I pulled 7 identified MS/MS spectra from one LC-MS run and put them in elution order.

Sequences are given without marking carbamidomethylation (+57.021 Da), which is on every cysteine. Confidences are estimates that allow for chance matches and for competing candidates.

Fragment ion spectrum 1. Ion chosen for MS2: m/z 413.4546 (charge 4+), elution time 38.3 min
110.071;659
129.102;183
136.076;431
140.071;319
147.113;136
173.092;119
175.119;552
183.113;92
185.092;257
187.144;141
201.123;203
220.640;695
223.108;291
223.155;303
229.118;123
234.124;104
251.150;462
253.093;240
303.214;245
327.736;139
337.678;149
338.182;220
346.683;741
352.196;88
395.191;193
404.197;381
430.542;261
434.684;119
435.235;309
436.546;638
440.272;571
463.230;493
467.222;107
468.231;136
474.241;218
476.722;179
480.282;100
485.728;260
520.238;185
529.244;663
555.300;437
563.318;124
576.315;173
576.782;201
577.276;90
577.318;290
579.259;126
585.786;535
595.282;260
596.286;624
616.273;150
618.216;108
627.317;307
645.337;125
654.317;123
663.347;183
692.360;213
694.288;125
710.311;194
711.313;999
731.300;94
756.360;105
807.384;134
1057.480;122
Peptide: ETLHLSYDHDHKR
How sure: 99%
Also possible: none in contention
Peak identities:
110.071;659 imm. H
129.102;183 ?
136.076;431 imm. Y
140.071;319 ?
147.113;136 ?
173.092;119 ?
175.119;552 y1
183.113;92 int(LS-H2O)
185.092;257 ?
187.144;141 ?
201.123;203 int(LS)
220.640;695 y3++
223.108;291 ?
223.155;303 int(LH-CO)
229.118;123 ?
234.124;104 ?
251.150;462 int(LH)
253.093;240 int(DH)
303.214;245 y2
327.736;139 ?
337.678;149 y5-H2O++
338.182;220 int(HLS)
346.683;741 y5++
352.196;88 int(TLH)
395.191;193 y6-H2O++
404.197;381 y6++
430.542;261 ?
434.684;119 ?
435.235;309 ?
436.546;638 y10+++
440.272;571 y3
463.230;493 b4-H2O
467.222;107 ?
468.231;136 ?
474.241;218 y11+++
476.722;179 y7-H2O++
480.282;100 ?
485.728;260 y7++
520.238;185 y8-H2O++
529.244;663 y8++
555.300;437 y4
563.318;124 ?
576.315;173 b5-H2O
576.782;201 y9-H2O++
577.276;90 y9-NH3++
577.318;290 ?
579.259;126 ?
585.786;535 y9++
595.282;260 ?
596.286;624 ?
616.273;150 ?
618.216;108 ?
627.317;307 ?
645.337;125 ?
654.317;123 y10++
663.347;183 b6-H2O
692.360;213 y5
694.288;125 ?
710.311;194 ?
711.313;999 ?
731.300;94 ?
756.360;105 ?
807.384;134 y6
1057.480;122 y8

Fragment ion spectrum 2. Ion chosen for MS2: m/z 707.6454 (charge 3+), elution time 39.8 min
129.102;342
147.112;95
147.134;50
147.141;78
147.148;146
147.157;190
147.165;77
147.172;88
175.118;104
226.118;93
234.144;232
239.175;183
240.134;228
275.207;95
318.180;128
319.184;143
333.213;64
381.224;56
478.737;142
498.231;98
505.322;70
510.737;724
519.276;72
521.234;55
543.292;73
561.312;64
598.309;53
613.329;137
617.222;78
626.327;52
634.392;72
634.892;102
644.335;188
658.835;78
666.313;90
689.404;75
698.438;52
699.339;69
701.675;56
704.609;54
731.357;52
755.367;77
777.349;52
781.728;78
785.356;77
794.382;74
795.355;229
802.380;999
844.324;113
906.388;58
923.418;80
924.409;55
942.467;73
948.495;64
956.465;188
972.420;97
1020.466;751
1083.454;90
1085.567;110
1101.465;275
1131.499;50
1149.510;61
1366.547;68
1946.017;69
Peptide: EKPSNAQGCEPQEM[Oxidation]DAVSK
How sure: 99%
Also possible: none in contention
Peak identities:
129.102;342 y1-H2O
147.112;95 y1
147.134;50 ?
147.141;78 ?
147.148;146 ?
147.157;190 ?
147.165;77 ?
147.172;88 ?
175.118;104 ?
226.118;93 ?
234.144;232 y2
239.175;183 ?
240.134;228 b2-H2O
275.207;95 ?
318.180;128 ?
319.184;143 ?
333.213;64 y3
381.224;56 ?
478.737;142 y9-CH4SO++
498.231;98 int(PSNAQ)
505.322;70 ?
510.737;724 y9++
519.276;72 y5
521.234;55 ?
543.292;73 ?
561.312;64 ?
598.309;53 ?
613.329;137 ?
617.222;78 int(PQEM[Oxidation]D)
626.327;52 ?
634.392;72 ?
634.892;102 ?
644.335;188 ?
658.835;78 ?
666.313;90 y6
689.404;75 ?
698.438;52 ?
699.339;69 ?
701.675;56 ?
704.609;54 ?
731.357;52 y7-CH4SO
755.367;77 b7
777.349;52 y7-H2O
781.728;78 ?
785.356;77 ?
794.382;74 b8-H2O
795.355;229 y7
802.380;999 ?
844.324;113 ?
906.388;58 y8-NH3
923.418;80 y8
924.409;55 ?
942.467;73 ?
948.495;64 ?
956.465;188 y9-CH4SO
972.420;97 b9
1020.466;751 y9
1083.454;90 b10-H2O
1085.567;110 ?
1101.465;275 b10
1131.499;50 y10-H2O
1149.510;61 y10
1366.547;68 ?
1946.017;69 ?

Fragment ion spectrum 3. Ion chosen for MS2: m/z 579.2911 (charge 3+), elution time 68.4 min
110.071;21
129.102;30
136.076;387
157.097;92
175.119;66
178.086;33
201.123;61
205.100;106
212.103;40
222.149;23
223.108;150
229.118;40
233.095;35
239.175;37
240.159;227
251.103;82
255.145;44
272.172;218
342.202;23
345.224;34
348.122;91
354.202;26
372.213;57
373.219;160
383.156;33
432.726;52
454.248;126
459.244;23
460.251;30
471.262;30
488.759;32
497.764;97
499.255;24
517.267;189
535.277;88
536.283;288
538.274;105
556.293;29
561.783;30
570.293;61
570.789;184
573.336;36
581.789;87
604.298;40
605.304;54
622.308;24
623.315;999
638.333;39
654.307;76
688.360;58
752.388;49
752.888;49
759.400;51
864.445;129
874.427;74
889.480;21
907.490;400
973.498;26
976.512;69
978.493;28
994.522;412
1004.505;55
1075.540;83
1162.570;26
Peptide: TMDILSPNPIHNNNR
How sure: 99%
Also possible: none in contention
Peak identities:
110.071;21 imm. H
129.102;30 ?
136.076;387 ?
157.097;92 ?
175.119;66 y1
178.086;33 ?
201.123;61 ?
205.100;106 a2
212.103;40 ?
222.149;23 ?
223.108;150 ?
229.118;40 ?
233.095;35 b2
239.175;37 ?
240.159;227 ?
251.103;82 ?
255.145;44 ?
272.172;218 ?
342.202;23 ?
345.224;34 ?
348.122;91 b3
354.202;26 ?
372.213;57 ?
373.219;160 ?
383.156;33 ?
432.726;52 y7++
454.248;126 ?
459.244;23 ?
460.251;30 ?
471.262;30 ?
488.759;32 ?
497.764;97 ?
499.255;24 ?
517.267;189 ?
535.277;88 ?
536.283;288 ?
538.274;105 y9++
556.293;29 ?
561.783;30 ?
570.293;61 ?
570.789;184 ?
573.336;36 ?
581.789;87 y10++
604.298;40 ?
605.304;54 ?
622.308;24 ?
623.315;999 ?
638.333;39 y11++
654.307;76 y5
688.360;58 ?
752.388;49 y13++
752.888;49 y13++ isotope
759.400;51 ?
864.445;129 y7
874.427;74 ?
889.480;21 ?
907.490;400 ?
973.498;26 ?
976.512;69 ?
978.493;28 y8
994.522;412 ?
1004.505;55 ?
1075.540;83 y9
1162.570;26 y10

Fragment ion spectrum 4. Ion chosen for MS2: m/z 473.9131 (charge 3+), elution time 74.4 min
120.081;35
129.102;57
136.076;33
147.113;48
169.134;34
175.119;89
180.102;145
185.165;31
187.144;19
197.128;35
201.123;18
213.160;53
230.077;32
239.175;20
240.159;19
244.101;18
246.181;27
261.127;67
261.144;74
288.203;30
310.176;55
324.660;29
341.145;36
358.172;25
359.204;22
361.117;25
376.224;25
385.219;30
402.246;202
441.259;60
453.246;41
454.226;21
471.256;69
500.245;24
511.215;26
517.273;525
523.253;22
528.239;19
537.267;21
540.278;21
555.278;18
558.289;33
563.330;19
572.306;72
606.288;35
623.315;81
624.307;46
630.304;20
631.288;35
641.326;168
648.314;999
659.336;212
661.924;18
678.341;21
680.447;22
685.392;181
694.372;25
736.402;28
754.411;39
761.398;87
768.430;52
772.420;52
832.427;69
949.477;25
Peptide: NDKLSTIMDNIR
How sure: 99%
Also possible: none in contention
Peak identities:
120.081;35 ?
129.102;57 ?
136.076;33 ?
147.113;48 ?
169.134;34 ?
175.119;89 y1
180.102;145 ?
185.165;31 ?
187.144;19 ?
197.128;35 ?
201.123;18 int(LS)
213.160;53 ?
230.077;32 b2
239.175;20 ?
240.159;19 ?
244.101;18 ?
246.181;27 ?
261.127;67 ?
261.144;74 ?
288.203;30 y2
310.176;55 ?
324.660;29 y5++
341.145;36 b3-NH3
358.172;25 b3
359.204;22 ?
361.117;25 int(MDN)
376.224;25 ?
385.219;30 y3-NH3
402.246;202 y3
441.259;60 ?
453.246;41 b4-H2O
454.226;21 b4-NH3
471.256;69 b4
500.245;24 y4-NH3
511.215;26 ?
517.273;525 y4
523.253;22 ?
528.239;19 ?
537.267;21 ?
540.278;21 b5-H2O
555.278;18 ?
558.289;33 b5
563.330;19 ?
572.306;72 ?
606.288;35 ?
623.315;81 b11++
624.307;46 ?
630.304;20 y5-H2O
631.288;35 y5-NH3
641.326;168 b6-H2O
648.314;999 y5
659.336;212 b6
661.924;18 ?
678.341;21 ?
680.447;22 ?
685.392;181 ?
694.372;25 ?
736.402;28 ?
754.411;39 b7-H2O
761.398;87 y6
768.430;52 ?
772.420;52 b7
832.427;69 ?
949.477;25 y8

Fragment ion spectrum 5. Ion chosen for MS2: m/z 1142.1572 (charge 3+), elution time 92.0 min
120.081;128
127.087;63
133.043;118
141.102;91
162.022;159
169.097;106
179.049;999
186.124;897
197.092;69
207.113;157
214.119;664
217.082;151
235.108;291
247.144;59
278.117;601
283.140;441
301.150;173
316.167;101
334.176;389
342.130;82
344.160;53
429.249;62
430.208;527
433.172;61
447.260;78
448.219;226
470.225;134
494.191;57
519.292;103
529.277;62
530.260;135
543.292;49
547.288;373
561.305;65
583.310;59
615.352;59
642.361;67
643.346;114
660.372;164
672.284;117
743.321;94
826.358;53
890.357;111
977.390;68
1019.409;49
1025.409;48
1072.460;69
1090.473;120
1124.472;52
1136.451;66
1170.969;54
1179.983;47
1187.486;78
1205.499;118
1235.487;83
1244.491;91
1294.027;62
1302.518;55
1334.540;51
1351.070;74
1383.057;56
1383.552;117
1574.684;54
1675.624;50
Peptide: NVSFVLPDEKSDAM[Oxidation]SIDEEDKDSESFSEVC
How sure: 90%
Also possible: none in contention
Peak identities:
120.081;128 imm. F
127.087;63 ?
133.043;118 imm. C(cam)
141.102;91 ?
162.022;159 ?
169.097;106 ?
179.049;999 y1
186.124;897 a2
197.092;69 b2-NH3
207.113;157 int(SF-CO)
214.119;664 b2
217.082;151 int(SE)
235.108;291 int(SF)
247.144;59 int(FV)
278.117;601 y2
283.140;441 b3-H2O
301.150;173 b3
316.167;101 int(VSF-H2O)
334.176;389 int(VSF)
342.130;82 int(PDE)
344.160;53 ?
429.249;62 ?
430.208;527 b4-H2O
433.172;61 ?
447.260;78 int(SFVL)
448.219;226 b4
470.225;134 int(PDEK)
494.191;57 y4
519.292;103 a5
529.277;62 b5-H2O
530.260;135 b5-NH3
543.292;49 ?
547.288;373 b5
561.305;65 ?
583.310;59 ?
615.352;59 ?
642.361;67 b6-H2O
643.346;114 b6-NH3
660.372;164 b6
672.284;117 int(PDEKSD)
743.321;94 ?
826.358;53 ?
890.357;111 ?
977.390;68 ?
1019.409;49 ?
1025.409;48 ?
1072.460;69 ?
1090.473;120 ?
1124.472;52 ?
1136.451;66 ?
1170.969;54 ?
1179.983;47 ?
1187.486;78 y10
1205.499;118 ?
1235.487;83 ?
1244.491;91 ?
1294.027;62 ?
1302.518;55 y11
1334.540;51 ?
1351.070;74 ?
1383.057;56 y24++
1383.552;117 y24++ isotope
1574.684;54 ?
1675.624;50 y14

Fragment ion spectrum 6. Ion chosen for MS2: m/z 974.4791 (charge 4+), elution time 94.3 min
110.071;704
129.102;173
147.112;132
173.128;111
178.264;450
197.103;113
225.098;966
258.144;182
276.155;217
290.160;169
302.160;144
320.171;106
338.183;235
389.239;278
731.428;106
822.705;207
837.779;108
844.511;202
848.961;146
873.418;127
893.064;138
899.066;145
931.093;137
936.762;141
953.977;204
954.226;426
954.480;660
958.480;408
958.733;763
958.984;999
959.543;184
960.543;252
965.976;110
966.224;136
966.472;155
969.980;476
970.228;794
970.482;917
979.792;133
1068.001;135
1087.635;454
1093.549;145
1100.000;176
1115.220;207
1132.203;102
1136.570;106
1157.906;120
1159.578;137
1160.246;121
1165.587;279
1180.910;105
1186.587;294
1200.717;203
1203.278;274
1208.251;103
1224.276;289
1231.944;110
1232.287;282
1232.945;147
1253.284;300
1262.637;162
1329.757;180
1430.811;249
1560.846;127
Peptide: HSISEAENM[Oxidation]LEELRGQQTEHETEIKDLTQLLEK
How sure: 90%
Also possible: none in contention
Peak identities:
110.071;704 imm. H
129.102;173 y1-H2O
147.112;132 y1
173.128;111 ?
178.264;450 ?
197.103;113 a2
225.098;966 b2
258.144;182 y2-H2O
276.155;217 y2
290.160;169 ?
302.160;144 ?
320.171;106 b3-H2O
338.183;235 b3
389.239;278 y3
731.428;106 y6
822.705;207 ?
837.779;108 ?
844.511;202 y7
848.961;146 y14++
873.418;127 ?
893.064;138 ?
899.066;145 b23+++
931.093;137 ?
936.762;141 b24+++
953.977;204 ?
954.226;426 ?
954.480;660 ?
958.480;408 precursor-CH4SO++++
958.733;763 precursor-CH4SO++++ isotope
958.984;999 precursor-CH4SO++++ 2nd isotope
959.543;184 y8
960.543;252 ?
965.976;110 ?
966.224;136 ?
966.472;155 ?
969.980;476 precursor-H2O++++
970.228;794 precursor-NH3++++
970.482;917 precursor-NH3++++ isotope
979.792;133 ?
1068.001;135 ?
1087.635;454 y9
1093.549;145 ?
1100.000;176 b19++
1115.220;207 ?
1132.203;102 ?
1136.570;106 ?
1157.906;120 ?
1159.578;137 ?
1160.246;121 ?
1165.587;279 ?
1180.910;105 ?
1186.587;294 y30+++
1200.717;203 y10
1203.278;274 ?
1208.251;103 ?
1224.276;289 y31+++
1231.944;110 ?
1232.287;282 ?
1232.945;147 ?
1253.284;300 y32+++
1262.637;162 ?
1329.757;180 y11
1430.811;249 y12
1560.846;127 ?

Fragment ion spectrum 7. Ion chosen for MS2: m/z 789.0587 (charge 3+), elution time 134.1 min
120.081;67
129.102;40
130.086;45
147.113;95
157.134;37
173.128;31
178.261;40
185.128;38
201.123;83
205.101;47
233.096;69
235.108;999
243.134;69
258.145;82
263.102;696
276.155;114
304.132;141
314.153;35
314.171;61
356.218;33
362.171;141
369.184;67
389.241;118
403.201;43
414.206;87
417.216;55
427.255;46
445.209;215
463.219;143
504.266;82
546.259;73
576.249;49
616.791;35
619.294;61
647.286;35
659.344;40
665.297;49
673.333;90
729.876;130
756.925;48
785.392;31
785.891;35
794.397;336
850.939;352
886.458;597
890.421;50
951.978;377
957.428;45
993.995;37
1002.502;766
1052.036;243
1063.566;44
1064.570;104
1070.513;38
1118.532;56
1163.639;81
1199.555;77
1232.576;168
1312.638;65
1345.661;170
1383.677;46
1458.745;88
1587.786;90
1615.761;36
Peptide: DFVTMAIEIINDIRDDDIEK
How sure: 99%
Also possible: none in contention
Peak identities:
120.081;67 imm. F
129.102;40 y1-H2O
130.086;45 y1-NH3
147.113;95 y1
157.134;37 int(AI-CO)
173.128;31 int(VT-CO)
178.261;40 ?
185.128;38 int(AI)
201.123;83 int(VT)
205.101;47 int(TM-CO)
233.096;69 int(TM)
235.108;999 a2
243.134;69 int(IE)
258.145;82 y2-H2O
263.102;696 b2
276.155;114 y2
304.132;141 int(TMA)
314.153;35 ?
314.171;61 int(AIE)
356.218;33 int(IEI)
362.171;141 b3
369.184;67 ?
389.241;118 y3
403.201;43 int(VTMA)
414.206;87 ?
417.216;55 int(TMAI)
427.255;46 int(AIEI)
445.209;215 b4-H2O
463.219;143 b4
504.266;82 y4
546.259;73 ?
576.249;49 b5-H2O
616.791;35 y10++
619.294;61 y5
647.286;35 b6-H2O
659.344;40 ?
665.297;49 b6
673.333;90 y11++
729.876;130 y12++
756.925;48 ?
785.392;31 y13-H2O++
785.891;35 y13-NH3++
794.397;336 y13++
850.939;352 y14++
886.458;597 y15++
890.421;50 y7
951.978;377 y16++
957.428;45 ?
993.995;37 y17-NH3++
1002.502;766 y17++
1052.036;243 y18++
1063.566;44 ?
1064.570;104 ?
1070.513;38 ?
1118.532;56 y9
1163.639;81 ?
1199.555;77 ?
1232.576;168 y10
1312.638;65 ?
1345.661;170 y11
1383.677;46 ?
1458.745;88 y12
1587.786;90 y13
1615.761;36 ?

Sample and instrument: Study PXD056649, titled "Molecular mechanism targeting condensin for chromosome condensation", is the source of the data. Sample organism: Saccharomyces cerevisiae. Crosslinking mass spectrometry of recombinant budding yeast proteins to map how the shugoshin Sgo1 binds the condensin subunit Ycg1. Full-length Sgo1 with the condensin holo-complex, and an Sgo1 fragment (350-590) with a Ycg1-Brn1 subcomplex, were crosslinked with BS3 or EDC and the crosslinked bands were digested and analysed. Conditions of this sample: material: recombinant full-length Sgo1 with condensin holo-complex; treatment: BS3 crosslinking; extract: gel band, GluC then trypsin digest. Proteins were cut into peptides with trypsin. The experiment used Orbitrap Fusion Lumos as its mass spectrometer.